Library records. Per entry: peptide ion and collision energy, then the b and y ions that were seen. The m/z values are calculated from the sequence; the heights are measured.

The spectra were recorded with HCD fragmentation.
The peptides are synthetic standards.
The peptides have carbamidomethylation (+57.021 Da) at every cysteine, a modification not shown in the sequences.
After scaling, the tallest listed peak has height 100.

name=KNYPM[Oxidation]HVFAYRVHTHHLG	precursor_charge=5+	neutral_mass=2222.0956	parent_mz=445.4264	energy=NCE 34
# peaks
136.074   100 "imm(Y)"
189.123   43 "y2"
232.124   7 "y4^2"
243.145   7 "b2"
282.648   26 "y5^2"
326.182   50 "y3"
345.169   4 "b8^3"
394.181   6 "b6^2"
397.544   2 "y10^3"
400.712   1 "y7^2"
406.208   35 "b3"
443.716   6 "b7^2"
446.567   8 "y11^3"
463.241   19 "y4"
478.762   5 "y8^2"
479.590   4 "y12^3"
503.261   14 "b4"
508.259   3 "b12^3"
525.276   22 "y13^3"
553.945   3 "b13^3"
560.294   12 "y9^2"
564.289   8 "y5"
574.288   7 "y14^3"
595.812   26 "y10^2"
606.639   19 "y15^3"
650.297   4 "b5"
669.347   31 "y11^2"
718.881   14 "y12^2"
787.410   11 "y13^2"
830.414   3 "b13^2"

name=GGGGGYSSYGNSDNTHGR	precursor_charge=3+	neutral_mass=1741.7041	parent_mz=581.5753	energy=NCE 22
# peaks
115.050   4 "b2"
172.072   6 "b3"
229.093   7 "b4"
232.140   11 "y2"
286.115   10 "b5"
449.178   15 "b6"
479.210   13 "y9^2"
560.742   12 "y10^2"
604.258   26 "y11^2"
647.774   100 "y12^2"
699.317   5 "y6"
729.306   30 "y13^2"
757.816   27 "y14^2"
786.327   17 "y15^2"
814.838   10 "y16^2"

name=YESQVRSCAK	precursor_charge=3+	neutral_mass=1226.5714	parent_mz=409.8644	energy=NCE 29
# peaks
147.113   26 "y1"
218.150   10 "y2"
293.113   11 "b2"
311.160   3 "y5^2"
360.695   3 "y6^2"
424.724   5 "y7^2"
468.240   100 "y8^2"
532.761   71 "y9^2"
621.314   10 "y5"
720.382   13 "y6"

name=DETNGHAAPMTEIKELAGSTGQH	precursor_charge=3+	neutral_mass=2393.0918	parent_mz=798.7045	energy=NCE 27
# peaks
156.077   100 "y1"
245.077   11 "b2"
341.157   10 "y3"
346.124   5 "b3"
442.204   6 "y4"
512.711   4 "b10^2"
514.262   24 "y10^2"
517.189   4 "b5"
529.237   12 "y5"
563.235   6 "b11^2"
570.804   21 "y11^2"
586.258   51 "y6"
627.756   10 "b12^2"
654.248   24 "b6"
657.295   50 "y7"
725.285   19 "b7"
770.379   33 "y8"
796.322   59 "b8"
799.896   33 "y15^2"
812.867   43 "b15^2"
835.414   20 "y16^2"
869.409   30 "b16^2"
870.933   35 "y17^2"
899.422   42 "y9"
904.928   19 "b17^2"
933.439   6 "b18^2"
939.462   16 "y18^2"
967.973   13 "y19^2"
1024.415   9 "b10"
1024.995   7 "y20^2"
1027.517   24 "y10"
1075.518   5 "y21^2"
1120.018   22 "b22^2"
1125.463   6 "b11"
1140.601   10 "y11"
1254.505   20 "b12"
1367.590   15 "b13"